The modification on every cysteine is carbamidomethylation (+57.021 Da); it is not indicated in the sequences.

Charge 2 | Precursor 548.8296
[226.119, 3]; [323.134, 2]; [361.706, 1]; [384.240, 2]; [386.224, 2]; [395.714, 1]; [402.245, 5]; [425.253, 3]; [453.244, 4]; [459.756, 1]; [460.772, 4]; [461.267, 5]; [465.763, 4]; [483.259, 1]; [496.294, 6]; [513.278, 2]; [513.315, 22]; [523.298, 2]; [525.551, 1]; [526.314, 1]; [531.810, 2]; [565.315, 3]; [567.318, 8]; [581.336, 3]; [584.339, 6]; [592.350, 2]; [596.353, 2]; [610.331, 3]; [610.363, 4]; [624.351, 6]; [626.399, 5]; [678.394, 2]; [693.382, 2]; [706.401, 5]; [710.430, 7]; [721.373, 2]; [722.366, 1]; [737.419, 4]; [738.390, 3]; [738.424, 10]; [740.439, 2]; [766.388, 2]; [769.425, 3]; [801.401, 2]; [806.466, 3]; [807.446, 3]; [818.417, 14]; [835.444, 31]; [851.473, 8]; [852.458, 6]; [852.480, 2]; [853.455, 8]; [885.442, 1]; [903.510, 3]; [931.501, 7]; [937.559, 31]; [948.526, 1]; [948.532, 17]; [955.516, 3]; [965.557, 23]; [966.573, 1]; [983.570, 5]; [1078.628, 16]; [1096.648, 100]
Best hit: RDLKPQNLL
P(correct): 50%
Close rivals: RDIKPQNLL 50%
These differ only by I and L, which have the same mass.
Measured neutral mass: 1095.645 Da
Peak annotations (best match):
[226.119, 3] <?>; [323.134, 2] <?>; [361.706, 1] <?>; [384.240, 2] <?>; [386.224, 2] <?>; [395.714, 1] <?>; [402.245, 5] <?>; [425.253, 3] <?>; [453.244, 4] <internal PQNL>; [459.756, 1] <?>; [460.772, 4] <?>; [461.267, 5] <?>; [465.763, 4] <?>; [483.259, 1] <?>; [496.294, 6] <b4-NH3+>; [513.278, 2] <?>; [513.315, 22] <b4+>; [523.298, 2] <?>; [525.551, 1] <?>; [526.314, 1] <?>; [531.810, 2] <?>; [565.315, 3] <?>; [567.318, 8] <y5-NH3+>; [581.336, 3] <?>; [584.339, 6] <y5+>; [592.350, 2] <b5-H2O+>; [596.353, 2] <?>; [610.331, 3] <?>; [610.363, 4] <b5+>; [624.351, 6] <?>; [626.399, 5] <?>; [678.394, 2] <?>; [693.382, 2] <?>; [706.401, 5] <?>; [710.430, 7] <a6+>; [721.373, 2] <?>; [722.366, 1] <?>; [737.419, 4] <?>; [738.390, 3] <?>; [738.424, 10] <b6+>; [740.439, 2] <?>; [766.388, 2] <?>; [769.425, 3] <?>; [801.401, 2] <?>; [806.466, 3] <?>; [807.446, 3] <?>; [818.417, 14] <?>; [835.444, 31] <b7-NH3+>; [851.473, 8] <?>; [852.458, 6] <b7+>; [852.480, 2] <?>; [853.455, 8] <?>; [885.442, 1] <?>; [903.510, 3] <?>; [931.501, 7] <?>; [937.559, 31] <a8+>; [948.526, 1] <b8-NH3+>; [948.532, 17] <?>; [955.516, 3] <?>; [965.557, 23] <b8+>; [966.573, 1] <?>; [983.570, 5] <?>; [1078.628, 16] <?>; [1096.648, 100] <parent+>

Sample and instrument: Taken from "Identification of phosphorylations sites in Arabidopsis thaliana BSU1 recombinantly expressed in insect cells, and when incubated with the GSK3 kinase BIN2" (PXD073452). Sample origin: Arabidopsis thaliana. Enzymatic digestion was performed using chymotrypsin.